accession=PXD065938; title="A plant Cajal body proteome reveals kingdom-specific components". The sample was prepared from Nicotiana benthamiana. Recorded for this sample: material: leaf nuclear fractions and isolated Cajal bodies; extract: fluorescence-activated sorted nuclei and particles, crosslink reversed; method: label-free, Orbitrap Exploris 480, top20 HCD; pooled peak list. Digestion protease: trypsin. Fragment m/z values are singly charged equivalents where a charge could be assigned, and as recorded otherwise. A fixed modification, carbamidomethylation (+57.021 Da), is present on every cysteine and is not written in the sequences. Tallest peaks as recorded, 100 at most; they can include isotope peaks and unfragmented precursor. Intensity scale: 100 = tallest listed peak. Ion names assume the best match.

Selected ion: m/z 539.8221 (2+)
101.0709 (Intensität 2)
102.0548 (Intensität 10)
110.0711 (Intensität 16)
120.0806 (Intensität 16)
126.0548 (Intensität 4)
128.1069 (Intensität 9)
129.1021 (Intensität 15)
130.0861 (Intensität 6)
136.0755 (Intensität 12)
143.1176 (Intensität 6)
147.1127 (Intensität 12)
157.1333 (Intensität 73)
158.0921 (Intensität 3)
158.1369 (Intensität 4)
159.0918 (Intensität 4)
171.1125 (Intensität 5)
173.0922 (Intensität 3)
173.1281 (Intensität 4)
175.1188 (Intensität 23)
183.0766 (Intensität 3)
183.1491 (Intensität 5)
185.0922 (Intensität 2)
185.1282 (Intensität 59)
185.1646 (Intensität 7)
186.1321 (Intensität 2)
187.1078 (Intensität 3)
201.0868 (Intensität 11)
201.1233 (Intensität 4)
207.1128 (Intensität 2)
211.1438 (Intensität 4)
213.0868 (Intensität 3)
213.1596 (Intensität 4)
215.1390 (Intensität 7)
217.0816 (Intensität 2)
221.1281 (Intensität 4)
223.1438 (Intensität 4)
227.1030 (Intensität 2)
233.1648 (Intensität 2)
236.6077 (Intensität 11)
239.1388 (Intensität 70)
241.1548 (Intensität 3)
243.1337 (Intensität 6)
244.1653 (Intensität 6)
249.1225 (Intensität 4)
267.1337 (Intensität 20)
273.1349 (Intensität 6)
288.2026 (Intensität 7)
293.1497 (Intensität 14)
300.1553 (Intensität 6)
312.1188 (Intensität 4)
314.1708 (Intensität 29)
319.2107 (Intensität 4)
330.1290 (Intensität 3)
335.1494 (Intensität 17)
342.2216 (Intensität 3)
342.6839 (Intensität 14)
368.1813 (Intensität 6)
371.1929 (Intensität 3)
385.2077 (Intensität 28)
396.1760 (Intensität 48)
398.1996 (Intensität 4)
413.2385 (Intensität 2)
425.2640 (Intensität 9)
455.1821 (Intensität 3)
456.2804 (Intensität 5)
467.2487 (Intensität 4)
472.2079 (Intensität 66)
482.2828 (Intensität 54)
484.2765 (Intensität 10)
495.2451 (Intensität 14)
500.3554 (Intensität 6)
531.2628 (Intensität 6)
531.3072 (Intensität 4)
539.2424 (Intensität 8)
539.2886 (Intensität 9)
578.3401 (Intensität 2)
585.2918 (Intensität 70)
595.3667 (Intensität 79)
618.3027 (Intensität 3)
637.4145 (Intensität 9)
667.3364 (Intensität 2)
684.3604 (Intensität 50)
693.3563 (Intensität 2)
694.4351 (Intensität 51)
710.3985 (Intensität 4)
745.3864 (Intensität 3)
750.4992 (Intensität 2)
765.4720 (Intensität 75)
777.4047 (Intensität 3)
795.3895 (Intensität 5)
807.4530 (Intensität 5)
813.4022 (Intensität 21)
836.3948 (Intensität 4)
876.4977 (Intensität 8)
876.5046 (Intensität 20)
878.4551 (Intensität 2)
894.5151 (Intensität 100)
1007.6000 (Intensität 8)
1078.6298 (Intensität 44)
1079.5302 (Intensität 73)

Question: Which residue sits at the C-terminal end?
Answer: Arginine [R].

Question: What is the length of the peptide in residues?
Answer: Peptide length = 10 residues.

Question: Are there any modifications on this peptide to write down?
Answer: Modifications to report: none.

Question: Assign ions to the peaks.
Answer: 894.5151 is y8 | 595.3667 is y5 | 765.4720 is y7 | 157.1333 is a2 | 185.1282 is b2 | 482.2828 is y4 | 694.4351 is y6 | 1078.6298 is parent | 314.1708 is b3 | 385.2077 is b4 | 175.1188 is y1 | 876.5046 is y8-H2O | 110.0711 is immonium H | 201.0868 is internal EA | 484.2765 is b5 | 102.0548 is immonium E | 425.2640 is y3 | 1007.6000 is y9 | 288.2026 is y2 | 215.1390 is internal LE-CO | 185.1646 is internal VI-CO | 143.1176 is internal AV-CO | 243.1337 is internal LE | 300.1553 is internal EAV | 456.2804 is a5 | 171.1125 is internal AV | 531.3072 is parent-NH3 2+ | 213.1596 is internal VI | 158.1369 is a2 M+1 | 158.0921 is y1-NH3 | 173.0922 is internal EA-CO | 183.0766 is internal EA-H2O | 186.1321 is b2 M+1 | 413.2385 is internal LEAV | 578.3401 is y5-NH3

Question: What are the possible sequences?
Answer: ALEAVIGHLR
ID confidence: 0.99

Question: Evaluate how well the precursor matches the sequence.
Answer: The error is +0.2 ppm relative to the theoretical m/z of 539.8220.

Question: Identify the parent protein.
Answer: Poly(RC)-binding protein 3-like (LOC104236050, A0A1U7X7X6, Nicotiana sylvestris), residues 227 to 236; the same sequence is also encoded elsewhere (other genes: 1).

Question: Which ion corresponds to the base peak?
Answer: Ion y8 is the peak at m/z 894.5151: the last 8 residues (EAVIGHLR), charge 1+.

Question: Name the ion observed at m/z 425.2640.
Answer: The annotation at m/z 425.2640 is y3, which stands for the last 3 residues (HLR), charge 1+.